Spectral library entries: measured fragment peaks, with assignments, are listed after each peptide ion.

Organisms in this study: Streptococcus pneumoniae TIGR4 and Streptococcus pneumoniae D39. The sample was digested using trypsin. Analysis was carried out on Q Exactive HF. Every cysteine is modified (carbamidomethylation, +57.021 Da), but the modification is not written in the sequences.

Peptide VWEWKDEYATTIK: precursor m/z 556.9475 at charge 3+
127.087	100	?
129.102	82	y1-H2O
130.076	55	?
132.081	31	?
136.076	20	immonium Y
147.112	46	y1
159.092	86	immonium W
170.059	35	?
187.098	56	?
210.027	22	?
216.102	15	?
228.768	11	?
256.007	9	?
258.158	61	a2
260.197	15	y2
286.156	23	b2
288.134	21	WE-CO internal
298.156	23	?
316.127	20	WE internal
361.244	22	y3
462.291	22	y4
533.326	19	y5
628.322	11	?
645.233	11	?
683.345	14	y11-H2O^2
696.384	16	y6
825.438	12	y7
940.469	50	y8
941.452	25	?
1068.542	27	y9
1069.559	10	?
Certainty: confident

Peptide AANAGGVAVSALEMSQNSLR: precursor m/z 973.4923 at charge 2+
158.093	7	y1-NH3
175.120	11	y1
186.087	15	AN internal
257.120	29	b3
269.126	7	?
285.159	9	?
297.120	8	?
311.174	12	?
326.145	8	?
328.169	8	?
354.137	20	?
382.205	10	?
399.193	7	?
425.193	25	?
442.219	8	?
453.211	21	?
470.241	7	?
489.281	7	y4
496.251	21	?
513.273	8	?
524.248	33	b7-NH3
541.274	10	b7
595.286	21	b8-NH3
612.308	8	b8
617.341	7	y5
704.366	19	y6
835.410	32	y7
964.459	26	y8
1077.525	27	y9
1148.582	27	y10
1235.612	100	y11
1236.599	56	?
1334.674	50	y12
1336.666	12	?
1388.713	8	?
1405.705	86	y13
1504.774	11	y14
1505.797	8	?
1561.785	14	y15
1618.819	23	y16
Certainty: confident

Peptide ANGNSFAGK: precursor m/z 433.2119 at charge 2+
84.081	24	immonium K-NH3
87.056	15	immonium N
88.040	14	?
89.071	12	?
99.036	13	?
120.080	13	immonium F
127.051	8	?
129.102	43	y1-H2O
130.109	25	?
141.064	73	?
147.113	25	y1
152.034	8	?
158.092	17	a2
167.088	20	?
169.063	65	?
172.071	15	?
175.118	8	?
178.061	16	?
186.101	57	?
195.089	54	?
204.134	100	y2
207.113	10	?
219.125	11	?
226.081	8	b3-NH3
235.108	9	?
241.093	9	GNS-H2O internal
243.109	9	b3
259.104	10	GNS internal
275.174	88	y3
284.009	31	?
288.195	45	?
295.103	35	?
313.024	33	?
372.159	7	?
422.239	31	y4
458.168	10	?
509.266	30	y5
574.291	7	?
673.352	7	?
680.333	14	y7
Certainty: confident